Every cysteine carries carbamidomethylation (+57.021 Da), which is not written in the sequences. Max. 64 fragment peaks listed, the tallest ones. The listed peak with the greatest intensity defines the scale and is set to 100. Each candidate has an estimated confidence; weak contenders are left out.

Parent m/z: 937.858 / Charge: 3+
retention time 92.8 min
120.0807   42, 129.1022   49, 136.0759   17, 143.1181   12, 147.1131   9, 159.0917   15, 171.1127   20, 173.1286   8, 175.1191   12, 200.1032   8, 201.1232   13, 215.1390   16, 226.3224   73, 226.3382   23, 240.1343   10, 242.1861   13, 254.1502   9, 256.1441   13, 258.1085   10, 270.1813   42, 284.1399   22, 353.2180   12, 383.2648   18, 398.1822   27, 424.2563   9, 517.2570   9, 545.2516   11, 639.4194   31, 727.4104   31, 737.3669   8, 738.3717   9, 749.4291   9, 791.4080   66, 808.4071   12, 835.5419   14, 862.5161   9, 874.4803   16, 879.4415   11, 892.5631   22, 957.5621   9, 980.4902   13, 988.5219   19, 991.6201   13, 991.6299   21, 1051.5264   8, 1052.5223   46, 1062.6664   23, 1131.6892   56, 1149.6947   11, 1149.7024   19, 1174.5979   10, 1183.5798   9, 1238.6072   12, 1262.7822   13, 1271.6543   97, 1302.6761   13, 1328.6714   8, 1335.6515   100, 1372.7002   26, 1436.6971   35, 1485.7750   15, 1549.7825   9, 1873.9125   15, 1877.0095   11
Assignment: GLVLKQPVGVASIITPWNFPSAM[Oxidation]ITR [almost certain]
Monoisotopic mass: 2810.5517 Da | Share of listed intensity explained: 71% | Cleavages seen: 16 of 25 | Protein's organism: Rattus norvegicus
Interpreted peaks: 120.0807 immonium F; 143.1181 a2; 159.0917 immonium W; 171.1127 b2; 173.1286 internal-SI-CO; 175.1191 y1; 201.1232 internal-SI; 215.1390 internal-IT; 242.1861 a3; 254.1502 internal-PVG; 256.1441 internal-PW-CO; 270.1813 b3; 284.1399 internal-PW; 353.2180 internal-PVGV; 383.2648 b4; 398.1822 internal-PWN; 424.2563 internal-PVGVA; 545.2516 internal-PWNF; 639.4194 b6; 727.4104 y7-CH4SO; 791.4080 y7; 835.5419 b8; 874.4803 y8-CH4SO; 892.5631 b9; 988.5219 y9-CH4SO; 991.6299 b10; 1052.5223 y9; 1062.6664 b11; 1131.6892 b12-H2O; 1149.7024 b12; 1174.5979 y10-CH4SO; 1238.6072 y10; 1262.7822 b13; 1271.6543 y11-CH4SO; 1335.6515 y11; 1372.7002 y12-CH4SO; 1436.6971 y12; 1549.7825 y13
Further peaks fit a co-eluting peptide: EKLCYVALDFEQEMATAASSSSLEK, 3+, precursor 936.44. Ions: 147.1131 y1; 737.3669 y7; 808.4071 y8; 879.4415 y9; 980.4902 y10; 1051.5264 y11

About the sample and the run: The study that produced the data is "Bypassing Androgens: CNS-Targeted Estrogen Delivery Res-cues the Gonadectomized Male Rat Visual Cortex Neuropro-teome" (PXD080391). This sample is of Rattus norvegicus origin. Sample details: strain: Brown Norway; material: visual cortex; treatment: orchiectomy. Digest: trypsin. Instrument of acquisition: Orbitrap Exploris 480.